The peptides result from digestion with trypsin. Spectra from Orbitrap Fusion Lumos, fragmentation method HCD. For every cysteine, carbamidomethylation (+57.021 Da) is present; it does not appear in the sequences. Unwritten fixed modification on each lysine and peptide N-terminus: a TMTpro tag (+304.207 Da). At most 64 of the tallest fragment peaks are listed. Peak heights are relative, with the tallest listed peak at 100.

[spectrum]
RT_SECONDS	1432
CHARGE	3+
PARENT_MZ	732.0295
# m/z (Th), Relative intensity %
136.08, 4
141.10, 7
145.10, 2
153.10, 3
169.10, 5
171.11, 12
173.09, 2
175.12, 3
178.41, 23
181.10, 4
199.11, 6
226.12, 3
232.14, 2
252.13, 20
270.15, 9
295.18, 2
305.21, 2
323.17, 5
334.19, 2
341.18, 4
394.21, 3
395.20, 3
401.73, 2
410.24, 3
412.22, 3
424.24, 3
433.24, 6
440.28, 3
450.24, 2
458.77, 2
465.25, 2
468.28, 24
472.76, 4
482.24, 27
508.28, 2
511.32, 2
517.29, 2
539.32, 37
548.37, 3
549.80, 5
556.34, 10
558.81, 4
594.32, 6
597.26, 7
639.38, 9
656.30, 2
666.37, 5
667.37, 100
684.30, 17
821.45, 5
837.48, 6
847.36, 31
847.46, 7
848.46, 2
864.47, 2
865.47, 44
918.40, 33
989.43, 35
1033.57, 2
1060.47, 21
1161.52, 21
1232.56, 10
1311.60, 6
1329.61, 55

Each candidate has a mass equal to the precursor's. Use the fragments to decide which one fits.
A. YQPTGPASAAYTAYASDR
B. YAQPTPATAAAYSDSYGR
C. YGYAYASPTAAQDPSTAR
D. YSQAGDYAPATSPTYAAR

B, which is YAQPTPATAAAYSDSYGR. Matching the b and y ions to the spectrum gives 2 for A, 18 for B, 2 for C and 2 for D.

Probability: 0.99
Fragment annotation: 136.08 is imm. Y; 141.10 is int(PA-CO); 145.10 is int(AT-CO); 169.10 is int(PA); 171.11 is int(PT-CO); 173.09 is int(AT); 175.12 is y1; 181.10 is int(PT-H2O); 199.11 is int(PT); 226.12 is int(QP); 232.14 is y2; 252.13 is int(TPA-H2O); 270.15 is int(TPA); 305.21 is tag ion; 341.18 is int(PATA); 395.20 is y3; 412.22 is int(PATAA); 440.28 is a1; 468.28 is b1; 482.24 is y4; 511.32 is a2; 539.32 is b2; 597.26 is y5; 639.38 is a3; 656.30 is y13-H2O²⁺; 667.37 is b3; 684.30 is y6; 837.48 is a5; 847.36 is y7; 847.46 is b5-H2O; 848.46 is b5-NH3; 865.47 is b5; 918.40 is y8; 989.43 is y9; 1033.57 is b7; 1060.47 is y10; 1161.52 is y11; 1232.56 is y12; 1311.60 is y13-H2O; 1329.61 is y13